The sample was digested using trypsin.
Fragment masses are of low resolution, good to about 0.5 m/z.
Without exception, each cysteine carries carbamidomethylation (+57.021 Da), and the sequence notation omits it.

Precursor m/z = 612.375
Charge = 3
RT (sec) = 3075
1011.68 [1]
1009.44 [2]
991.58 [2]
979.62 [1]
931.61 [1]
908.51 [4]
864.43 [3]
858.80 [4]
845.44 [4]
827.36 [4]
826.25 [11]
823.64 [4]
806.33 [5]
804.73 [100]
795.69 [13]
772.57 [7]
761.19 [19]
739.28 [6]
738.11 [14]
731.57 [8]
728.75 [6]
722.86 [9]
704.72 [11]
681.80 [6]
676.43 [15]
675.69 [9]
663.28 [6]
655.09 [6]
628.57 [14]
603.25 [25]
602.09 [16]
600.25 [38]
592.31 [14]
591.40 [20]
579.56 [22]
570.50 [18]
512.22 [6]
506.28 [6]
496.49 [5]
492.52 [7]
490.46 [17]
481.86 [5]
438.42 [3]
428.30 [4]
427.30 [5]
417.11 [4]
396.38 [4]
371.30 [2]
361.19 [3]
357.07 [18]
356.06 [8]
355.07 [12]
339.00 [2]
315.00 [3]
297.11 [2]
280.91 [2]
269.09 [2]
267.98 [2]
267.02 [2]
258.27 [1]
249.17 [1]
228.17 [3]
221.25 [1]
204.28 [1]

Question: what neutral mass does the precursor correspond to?
A neutral mass of 1834.103 Da follows from (m/z − 1.00728) × 3.

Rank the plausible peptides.
VKSLVTLDGGKLIHVQK [99%]

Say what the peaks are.
979.62 = y9; 490.46 = y9++; 655.09 = y12++; 704.72 = y13++; 761.19 = y14++; 804.73 = y15++; 579.56 = y16+++; 228.17 = b2; 628.57 = b6; 731.57 = b14++; 357.07 = y3-NH3; 795.69 = y15-H2O++; 297.11 = b3-H2O; 722.86 = b14-H2O++ or b14-NH3++

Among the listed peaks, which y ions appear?
y9, y12, y13, y14, y15 and y16.

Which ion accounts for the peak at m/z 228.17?
m/z 228.17 is assigned as b2, that is, the first 2 residues (VK), charge 1+.

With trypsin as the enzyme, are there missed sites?
Missed cleavage count: 2; located after K2 and K11.